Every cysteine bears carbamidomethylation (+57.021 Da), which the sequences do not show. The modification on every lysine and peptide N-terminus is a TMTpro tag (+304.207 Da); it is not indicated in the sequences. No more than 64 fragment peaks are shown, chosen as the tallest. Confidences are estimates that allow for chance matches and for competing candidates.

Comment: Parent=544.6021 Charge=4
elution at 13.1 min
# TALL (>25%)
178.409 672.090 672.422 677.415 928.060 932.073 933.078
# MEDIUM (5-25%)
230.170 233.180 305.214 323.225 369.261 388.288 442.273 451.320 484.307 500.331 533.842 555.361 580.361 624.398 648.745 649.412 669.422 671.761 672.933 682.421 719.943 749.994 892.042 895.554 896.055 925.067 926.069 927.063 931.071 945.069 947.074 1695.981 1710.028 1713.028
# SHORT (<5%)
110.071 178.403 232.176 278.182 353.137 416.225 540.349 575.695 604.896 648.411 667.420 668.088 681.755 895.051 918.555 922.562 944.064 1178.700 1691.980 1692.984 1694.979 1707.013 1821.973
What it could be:
#1 KTEVKPEK, almost certain, 99%
Mods: only the fixed ones; Molecular formula: C74[13C]28H175N15[15N]8O26; Theoretical neutral mass: 2174.3781 Da; Precursor mass error: +0.6 ppm; Share of listed intensity explained: 17%; Cleavages seen: 7 of 7; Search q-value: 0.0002; Protein match: Ubiquitin carboxyl-terminal hydrolase 8 (USP8, P40818); Protein positions: 23-30; Protein's organism: Homo sapiens; Stretches of unproven order: none
Ions assigned:
m/z 451.32: y1+
m/z 580.36: y2+
m/z 677.42: y3+
m/z 555.36: y4++
m/z 604.90: y5++
m/z 669.42: y6++
m/z 719.94: y7++
m/z 369.26: b1++
m/z 484.31: b3++
m/z 533.84: b4++
m/z 749.99: b5++
m/z 500.33: b5+++
m/z 575.70: b7+++
m/z 540.35: p-NH3++++
m/z 305.21: intact tag

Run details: Derived from Homo sapiens. The enzyme used for digestion was trypsin. The instrument was Orbitrap Fusion Lumos, and the fragmentation method was HCD.